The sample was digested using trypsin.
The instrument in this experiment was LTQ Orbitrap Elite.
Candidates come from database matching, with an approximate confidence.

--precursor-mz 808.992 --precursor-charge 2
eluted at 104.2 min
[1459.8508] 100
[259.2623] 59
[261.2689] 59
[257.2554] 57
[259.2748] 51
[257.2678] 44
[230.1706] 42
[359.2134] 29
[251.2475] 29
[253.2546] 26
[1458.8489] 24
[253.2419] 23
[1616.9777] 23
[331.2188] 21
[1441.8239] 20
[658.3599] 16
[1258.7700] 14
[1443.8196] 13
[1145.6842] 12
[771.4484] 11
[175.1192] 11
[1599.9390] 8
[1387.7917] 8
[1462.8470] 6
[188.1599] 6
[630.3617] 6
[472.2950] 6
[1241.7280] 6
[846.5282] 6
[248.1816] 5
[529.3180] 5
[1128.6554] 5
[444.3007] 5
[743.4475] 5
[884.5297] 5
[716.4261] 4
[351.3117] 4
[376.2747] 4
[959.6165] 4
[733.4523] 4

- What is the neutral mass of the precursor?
  A neutral mass of 1615.969 Da follows from (m/z − 1.00728) × 2.

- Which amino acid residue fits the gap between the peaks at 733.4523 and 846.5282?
  Gap of 113.0759 observed, consistent with residue mass 113.0841 for leucine or isoleucine (L/I).

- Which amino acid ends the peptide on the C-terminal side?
  R, arginine.

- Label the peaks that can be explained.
  175.1192 (y1); 230.1706 (whole tag); 331.2188 (a1); 359.2134 (b1); 444.3007 (a2); 472.2950 (b2); 529.3180 (b3); 630.3617 (a4); 658.3599 (b4); 716.4261 (y4-NH3); 733.4523 (y4); 743.4475 (a5); 771.4484 (b5); 846.5282 (y5); 884.5297 (b6); 959.6165 (y6); 1128.6554 (y8-NH3); 1145.6842 (y8); 1258.7700 (y9); 1616.9777 (precursor)

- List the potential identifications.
  [TMT6plex]-EIGELLSNK[TMT6plex]R [secure, 99%]

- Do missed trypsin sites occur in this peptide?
  1 altogether: after K9.

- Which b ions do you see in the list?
  b1, b2, b3, b4, b5 and b6.

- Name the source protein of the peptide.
  Uncharacterized protein (MGAL_10B050894, A0A8B6H2S7), residues 77 to 86.